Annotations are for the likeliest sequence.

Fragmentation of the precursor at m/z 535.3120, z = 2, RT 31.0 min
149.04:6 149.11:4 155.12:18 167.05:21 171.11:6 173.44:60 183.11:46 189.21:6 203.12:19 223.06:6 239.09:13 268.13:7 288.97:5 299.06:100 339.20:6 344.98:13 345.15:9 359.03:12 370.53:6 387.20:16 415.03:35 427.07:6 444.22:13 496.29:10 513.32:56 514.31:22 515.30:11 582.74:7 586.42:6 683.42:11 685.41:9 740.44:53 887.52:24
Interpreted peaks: y4 (513.32); y6 +GI (683.42); y7 +G (740.44); b2 +(+26.02)-VG (183.11); b4 +FG (387.20); b5 +G (444.22); y4-NH3 (496.29); a2 (155.12); internal PIQ (339.20)
Peptide call: (+26.02)-VGFGGIPIQR
Certainty: 90%
Theoretical neutral mass: 1068.6080 Da; Matched intensity: 36%; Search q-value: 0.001; Protein: Aldo/keto reductase putative ferredoxin (CD630_05610, Q189A3); Species: Clostridioides difficile; Order not shown by the fragments: V1-G2, P7-R10

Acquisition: This sample is of Clostridioides difficile 630 origin. RNA-binding proteins of Clostridium difficile strain 630 were captured from cell lysate with biotinylated bait RNAs on streptavidin beads and identified by mass spectrometry. Recorded for this sample: strain: 630; material: cell lysate; extract: RNA-bait pull-down eluate (streptavidin beads). For digestion, trypsin was used. Spectra from Orbitrap Fusion, fragmentation method HCD.